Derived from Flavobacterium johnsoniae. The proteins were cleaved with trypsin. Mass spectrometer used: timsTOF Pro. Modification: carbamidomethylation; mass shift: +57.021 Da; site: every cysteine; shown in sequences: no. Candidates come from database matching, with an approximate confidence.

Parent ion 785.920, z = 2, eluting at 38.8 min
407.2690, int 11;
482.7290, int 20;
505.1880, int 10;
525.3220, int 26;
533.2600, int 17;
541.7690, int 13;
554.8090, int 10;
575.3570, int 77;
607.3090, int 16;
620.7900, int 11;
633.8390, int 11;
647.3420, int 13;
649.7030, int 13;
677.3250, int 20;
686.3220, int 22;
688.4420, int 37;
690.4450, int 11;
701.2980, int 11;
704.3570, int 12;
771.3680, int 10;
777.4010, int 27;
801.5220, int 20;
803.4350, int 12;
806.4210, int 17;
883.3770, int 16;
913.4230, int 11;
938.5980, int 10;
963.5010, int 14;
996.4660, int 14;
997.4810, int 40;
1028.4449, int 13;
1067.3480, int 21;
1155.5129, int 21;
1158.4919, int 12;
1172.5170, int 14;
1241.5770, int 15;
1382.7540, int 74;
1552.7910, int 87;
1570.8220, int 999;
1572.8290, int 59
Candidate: TSSNDQHLLPFLAK - almost certain
Theoretical neutral mass: 1569.8151 Da
Explained intensity: 70%
Bonds covered: 7 of 13
Measured neutral mass: 1569.825 Da
Order not fixed by the main ion series: T1-S2, S3-D5, P10-F11, L12-K14
Peaks accounted for: b5 (505.1880), y5 (575.3570), b11^2+ (620.7900), y6 (688.4420), b13-17^2+ (704.3570), p-17^2+ (777.4010), y7 (801.5220), b8 (883.3770), y8 (938.5980), b9 (996.4660), y12 (1382.7540), p (1570.8220)